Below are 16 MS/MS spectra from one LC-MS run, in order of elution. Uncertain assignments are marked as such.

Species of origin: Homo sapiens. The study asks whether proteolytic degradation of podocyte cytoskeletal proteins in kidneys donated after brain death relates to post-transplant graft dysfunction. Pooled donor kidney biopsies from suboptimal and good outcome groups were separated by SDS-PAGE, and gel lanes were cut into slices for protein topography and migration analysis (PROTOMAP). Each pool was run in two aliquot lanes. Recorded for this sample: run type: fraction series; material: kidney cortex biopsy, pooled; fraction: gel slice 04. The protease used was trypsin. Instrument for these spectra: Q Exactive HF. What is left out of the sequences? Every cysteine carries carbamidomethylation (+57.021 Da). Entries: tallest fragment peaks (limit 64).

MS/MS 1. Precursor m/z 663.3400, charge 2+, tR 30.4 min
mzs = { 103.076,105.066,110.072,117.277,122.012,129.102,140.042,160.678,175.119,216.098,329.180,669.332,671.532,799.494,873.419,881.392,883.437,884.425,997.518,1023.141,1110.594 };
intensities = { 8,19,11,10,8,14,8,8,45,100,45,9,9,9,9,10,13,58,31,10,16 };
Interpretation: SQLLGSAHEVQ(+0.98)R (85%)
Elemental formula: C55H92N18O20
Calculated mass: 1324.6735 Da
Intensity explained: 70%
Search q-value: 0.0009
Protein match: Spectrin alpha chain, non-erythrocytic 1 (SPTAN1, Q13813)
Residues: 1226-1237
Fragment annotation:
* 110.072 = immonium H
* 175.119 = y1
* 216.098 = b2
* 329.180 = b3
* 669.332 = y5
* 884.425 = y8
* 997.518 = y9
* 1110.594 = y10

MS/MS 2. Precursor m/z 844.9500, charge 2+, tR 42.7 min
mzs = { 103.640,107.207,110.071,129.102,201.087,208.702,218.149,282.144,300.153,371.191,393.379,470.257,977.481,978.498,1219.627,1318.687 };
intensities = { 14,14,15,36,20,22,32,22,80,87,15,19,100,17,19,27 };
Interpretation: (+42.01)-TGVAVNKPAEFTVDAK (40%)
Fragment annotation:
* 129.102 = y1-H2O
* 201.087 = b2
* 218.149 = y2
* 282.144 = b3-H2O
* 300.153 = b3
* 371.191 = b4
* 470.257 = b5
* 977.481 = y9
* 1219.627 = y11
* 1318.687 = y12

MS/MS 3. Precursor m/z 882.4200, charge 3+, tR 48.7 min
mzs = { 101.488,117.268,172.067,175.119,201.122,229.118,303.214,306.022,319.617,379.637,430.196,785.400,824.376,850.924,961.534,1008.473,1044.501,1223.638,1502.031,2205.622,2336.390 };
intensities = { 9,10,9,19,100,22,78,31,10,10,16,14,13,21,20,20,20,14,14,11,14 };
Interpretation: DLNSQADSLMTSSAFDTSQVKDKR picked at isotope +1 (75%) / DLN(+0.98)SQADSLMTSSAFDTSQVKDKR (5%) / DLNSQ(+0.98)ADSLMTSSAFDTSQVKDKR (5%)
Protein match: Spectrin alpha chain, non-erythrocytic 1 (SPTAN1, Q13813)
Residues: 1716-1739
Fragment annotation under the best match:
* 175.119 = y1
* 201.122 = a2
* 229.118 = b2
* 303.214 = y2
* 430.196 = b4
* 785.400 = y14++
* 850.924 = y15++
* 961.534 = y8
* 1008.473 = y18++
* 1223.638 = y10

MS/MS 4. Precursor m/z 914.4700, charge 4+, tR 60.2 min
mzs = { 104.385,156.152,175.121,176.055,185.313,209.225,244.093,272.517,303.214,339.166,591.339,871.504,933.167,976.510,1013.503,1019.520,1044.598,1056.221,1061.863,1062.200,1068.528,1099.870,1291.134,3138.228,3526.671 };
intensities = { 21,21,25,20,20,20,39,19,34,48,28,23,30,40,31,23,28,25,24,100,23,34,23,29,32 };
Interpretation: ENLLEEQGSIALRQEQIDNQYHSLLELGEKR picked at isotope +2 (55%) / ENLLEEQGSIALRQEQIDN(+0.98)QYHSLLELGEKR picked at isotope +1 (15%)
Fragment annotation under the best match:
* 175.121 = y1
* 244.093 = b2
* 303.214 = y2
* 339.166 = b3-H2O
* 591.339 = y10++
* 933.167 = y24+++
* 976.510 = b17++
* 1044.598 = y9
* 1061.863 = y27+++
* 1062.200 = y27+++ M+1

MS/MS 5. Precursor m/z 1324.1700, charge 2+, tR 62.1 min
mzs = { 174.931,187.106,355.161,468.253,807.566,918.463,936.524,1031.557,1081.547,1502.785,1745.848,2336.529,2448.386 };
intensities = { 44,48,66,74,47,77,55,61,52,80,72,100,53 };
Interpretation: DVASLSSQLQDTQELLQEETRQK picked at isotope +1 (55%)
Fragment annotation:
* 187.106 = a2
* 355.161 = b4-H2O
* 468.253 = b5-H2O
* 918.463 = y7
* 1031.557 = y8
* 1502.785 = y12
* 1745.848 = y14

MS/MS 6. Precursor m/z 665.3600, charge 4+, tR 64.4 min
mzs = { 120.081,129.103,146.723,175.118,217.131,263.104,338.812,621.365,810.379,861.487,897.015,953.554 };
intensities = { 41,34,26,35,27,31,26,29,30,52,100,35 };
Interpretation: FDSSAPFIASSSVLFRPIHPVGGLR picked at isotope +1 (60%)
Fragment annotation:
* 120.081 = immonium F
* 175.118 = y1
* 263.104 = b2
* 861.487 = y16++
* 897.015 = y17++
* 953.554 = y18++

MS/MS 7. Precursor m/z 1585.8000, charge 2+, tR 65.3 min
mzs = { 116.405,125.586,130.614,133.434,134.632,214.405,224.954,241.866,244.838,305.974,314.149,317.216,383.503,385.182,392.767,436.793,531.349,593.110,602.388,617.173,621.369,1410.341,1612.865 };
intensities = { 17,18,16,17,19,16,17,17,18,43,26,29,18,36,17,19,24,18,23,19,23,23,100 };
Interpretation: ANQAIQMACQNLVDPGSSPSQVLSAATIVAK picked at isotope +1 (35%) / ANQAIQMACQN(+0.98)LVDPGSSPSQVLSAATIVAK (15%)
Fragment annotation under the best match:
* 314.149 = b3
* 317.216 = y3
* 385.182 = b4
* 531.349 = y5
* 602.388 = y6
* 1612.865 = y17

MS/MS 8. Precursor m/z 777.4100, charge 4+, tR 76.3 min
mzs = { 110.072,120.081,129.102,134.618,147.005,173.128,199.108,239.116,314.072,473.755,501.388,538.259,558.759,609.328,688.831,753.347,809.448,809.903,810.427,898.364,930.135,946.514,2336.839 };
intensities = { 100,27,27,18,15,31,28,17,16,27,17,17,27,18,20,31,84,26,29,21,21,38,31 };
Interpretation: LSPETSLHEAHNLFELLNLHSLFVTSR picked at isotope +2 (40%) / LSPETSLHEAHN(+0.98)LFELLNLHSLFVTSR picked at isotope +1 (10%) / LSPETSLHEAHNLFELLN(+0.98)LHSLFVTSR picked at isotope +1 (5%)
Fragment annotation under the best match:
* 110.072 = immonium H
* 120.081 = immonium F
* 173.128 = a2
* 473.755 = y8++
* 609.328 = y5
* 809.448 = y7
* 946.514 = y8

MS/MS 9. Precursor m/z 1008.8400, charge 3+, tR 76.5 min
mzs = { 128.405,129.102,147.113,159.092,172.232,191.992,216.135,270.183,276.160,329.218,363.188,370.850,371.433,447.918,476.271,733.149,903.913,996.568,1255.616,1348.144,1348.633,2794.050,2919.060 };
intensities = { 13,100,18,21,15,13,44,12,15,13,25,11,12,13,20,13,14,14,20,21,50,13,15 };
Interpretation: SKLGESQTLQQFSRDVDEIEAWISEK picked at isotope +1 (35%) / SKLGESQTLQ(+0.98)QFSRDVDEIEAWISEK (5%) / SKLGESQ(+0.98)TLQQFSRDVDEIEAWISEK (5%) / SKLGESQTLQQ(+0.98)FSRDVDEIEAWISEK (5%)
Fragment annotation under the best match:
* 129.102 = y1-H2O
* 147.113 = y1
* 159.092 = immonium W
* 216.135 = b2
* 329.218 = b3
* 363.188 = y3
* 476.271 = y4
* 1348.144 = y23++

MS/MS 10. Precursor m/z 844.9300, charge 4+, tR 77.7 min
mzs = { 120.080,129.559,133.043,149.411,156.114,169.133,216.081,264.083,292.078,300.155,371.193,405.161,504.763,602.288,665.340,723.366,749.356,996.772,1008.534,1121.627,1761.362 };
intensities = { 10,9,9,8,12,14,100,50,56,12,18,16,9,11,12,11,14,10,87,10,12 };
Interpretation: CMLDAALATLNTHGKEN(+0.98)VNSLLPVFEEFLK picked at isotope +1 (15%) / CMLDAALATLNTHGKENVN(+0.98)SLLPVFEEFLK picked at isotope +1 (15%) / CMLDAALATLN(+0.98)THGKENVNSLLPVFEEFLK picked at isotope +1 (15%) / CMLDAALATLNTHGKENVNSLLPVFEEFLK picked at isotope +2 (10%)
Fragment annotation under the best match:
* 120.080 = immonium F
* 133.043 = a1
* 264.083 = a2
* 292.078 = b2
* 300.155 = internal LDA
* 371.193 = internal LDAA
* 405.161 = b3
* 665.340 = y5
* 1008.534 = y8
* 1121.627 = y9

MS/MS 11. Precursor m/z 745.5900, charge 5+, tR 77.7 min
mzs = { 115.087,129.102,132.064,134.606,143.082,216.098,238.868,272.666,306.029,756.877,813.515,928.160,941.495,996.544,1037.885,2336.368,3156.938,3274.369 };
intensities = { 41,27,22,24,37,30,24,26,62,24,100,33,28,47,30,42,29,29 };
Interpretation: AAEDLLSQIQEN(+0.98)YQKPLEELEVLKEAASHVLSK (25%) / AAEDLLSQIQENYQKPLEELEVLKEAASHVLSK picked at isotope +1 (15%) / AAEDLLSQIQ(+0.98)ENYQKPLEELEVLKEAASHVLSK (5%) / AAEDLLSQ(+0.98)IQENYQKPLEELEVLKEAASHVLSK (5%)
Fragment annotation under the best match:
* 115.087 = a2
* 129.102 = y1-H2O
* 143.082 = b2
* 941.495 = b9
* 996.544 = y18++
* 1037.885 = y27+++

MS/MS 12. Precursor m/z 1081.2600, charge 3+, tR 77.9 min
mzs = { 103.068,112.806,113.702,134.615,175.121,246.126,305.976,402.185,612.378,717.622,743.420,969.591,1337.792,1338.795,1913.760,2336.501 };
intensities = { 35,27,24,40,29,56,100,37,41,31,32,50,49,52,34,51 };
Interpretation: CLQTLLDTKFVHFIDAPSLALIMPIVQR picked at isotope +2 (60%)
Fragment annotation:
* 175.121 = y1
* 246.126 = a2
* 402.185 = b3
* 612.378 = y5
* 743.420 = y6
* 969.591 = y8
* 1337.792 = y12
* 1338.795 = y12 M+1

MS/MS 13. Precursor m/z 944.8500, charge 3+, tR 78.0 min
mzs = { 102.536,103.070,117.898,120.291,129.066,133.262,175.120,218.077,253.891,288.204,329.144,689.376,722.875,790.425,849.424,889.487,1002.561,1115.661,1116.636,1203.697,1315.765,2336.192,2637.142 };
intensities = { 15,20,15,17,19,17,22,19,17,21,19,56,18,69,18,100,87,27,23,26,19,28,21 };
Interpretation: QQSVSTKDSLIAGEALSLLVTCLQLR picked at isotope +2 (85%)
Elemental formula: C121H212N34O41S
Calculated mass: 2829.5270 Da
Intensity explained: 69%
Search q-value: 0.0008
Protein match: Ubiquitin carboxyl-terminal hydrolase 24 (USP24, Q9UPU5)
Residues: 1396-1421
Fragment annotation:
* 129.066 = internal AG
* 175.120 = y1
* 288.204 = y2
* 329.144 = internal AGEA
* 689.376 = y5
* 722.875 = b14++
* 790.425 = y6
* 849.424 = b17-H2O++
* 889.487 = y7
* 1002.561 = y8
* 1115.661 = y9
* 1315.765 = y11

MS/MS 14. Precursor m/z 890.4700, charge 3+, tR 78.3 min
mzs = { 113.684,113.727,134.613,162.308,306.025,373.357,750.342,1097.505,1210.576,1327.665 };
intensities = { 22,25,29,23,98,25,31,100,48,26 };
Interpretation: HVSMDQGTLAGILIGLAQLNCSELK picked at isotope +1 (60%)
Fragment annotation:
* 750.342 = y6
* 1097.505 = b11
* 1210.576 = b12

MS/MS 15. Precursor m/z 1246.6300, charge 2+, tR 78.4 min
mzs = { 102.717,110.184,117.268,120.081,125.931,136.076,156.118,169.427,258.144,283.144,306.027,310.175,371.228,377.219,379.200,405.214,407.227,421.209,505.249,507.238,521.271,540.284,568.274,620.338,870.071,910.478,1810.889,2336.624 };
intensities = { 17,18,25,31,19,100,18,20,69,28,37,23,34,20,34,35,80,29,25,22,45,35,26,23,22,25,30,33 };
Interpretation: YFSGLIYTYSGLFCVVVNPYK picked at isotope +2 (90%)
Elemental formula: C121H172N24O31S
Calculated mass: 2489.2341 Da
Intensity explained: 60%
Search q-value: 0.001
Protein match: Myosin-11 (MYH11, P35749)
Residues: 109-129
Fragment annotation:
* 120.081 = immonium F
* 136.076 = immonium Y
* 258.144 = internal SGL
* 283.144 = a2
* 310.175 = y2
* 371.228 = internal SGLI
* 405.214 = internal FSGL
* 407.227 = y3
* 421.209 = internal YSGL
* 521.271 = y4
* 540.284 = a5
* 568.274 = b5
* 620.338 = y5

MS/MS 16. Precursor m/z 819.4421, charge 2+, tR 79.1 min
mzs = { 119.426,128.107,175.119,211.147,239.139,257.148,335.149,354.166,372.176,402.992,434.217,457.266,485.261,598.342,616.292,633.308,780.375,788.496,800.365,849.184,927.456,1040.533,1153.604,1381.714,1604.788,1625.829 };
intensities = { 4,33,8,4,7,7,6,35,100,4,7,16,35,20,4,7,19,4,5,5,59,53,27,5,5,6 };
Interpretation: (+42.01)-ITDIIIFFQAVCR (90%)
Elemental formula: C76H120N18O20S
Calculated mass: 1636.8647 Da
Intensity explained: 92%
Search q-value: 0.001
Protein match: Myosin-10 (MYH10, P35580)
Residues: 786-798
Fragment annotation:
* 128.107 = a1
* 175.119 = y1
* 239.139 = b2-H2O
* 257.148 = b2
* 335.149 = y2
* 354.166 = b3-H2O
* 372.176 = b3
* 434.217 = y3
* 457.266 = a4
* 485.261 = b4
* 598.342 = b5
* 616.292 = y5-NH3
* 633.308 = y5
* 780.375 = y6
* 927.456 = y7
* 1040.533 = y8
* 1153.604 = y9
* 1381.714 = y11